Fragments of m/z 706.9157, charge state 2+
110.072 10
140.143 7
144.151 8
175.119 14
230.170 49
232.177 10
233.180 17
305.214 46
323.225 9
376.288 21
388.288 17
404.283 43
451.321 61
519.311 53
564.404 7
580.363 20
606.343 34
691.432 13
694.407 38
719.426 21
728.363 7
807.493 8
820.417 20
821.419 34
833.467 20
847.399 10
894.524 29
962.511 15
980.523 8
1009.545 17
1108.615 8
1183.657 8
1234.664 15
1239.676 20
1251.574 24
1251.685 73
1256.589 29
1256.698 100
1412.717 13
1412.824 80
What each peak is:
mz,ion
451.32,y1 +K[TMTpro]
580.36,y2 +E
694.41,y3 +N
807.49,y4 +I
894.52,y5 +S
1009.55,y6 +D
404.28,b1 +[TMTpro]-V
519.31,b2 +D
606.34,b3 +S
719.43,b4 +I
833.47,b5 +N
962.51,b6 +E
376.29,a1
691.43,a4
1412.82,parent
305.21,whole tag
Assignment: [TMTpro]-VDSINEK[TMTpro]
Conf.: 0.99
Chemical formula: C49[13C]14H107N11[15N]4O20 | Share of listed intensity explained: 50% | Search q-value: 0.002 | Source protein: A-kinase anchor protein 6 (AKAP6, Q13023) | Residues: 1038-1044 | Observed mass: 1411.817 Da

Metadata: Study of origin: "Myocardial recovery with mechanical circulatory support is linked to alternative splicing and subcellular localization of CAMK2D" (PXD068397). Origin (species): Homo sapiens. Proteins were digested with trypsin. Which instrument? Q Exactive HF-X. Fragment peaks have been charge-reduced to 1+ wherever their charge could be determined.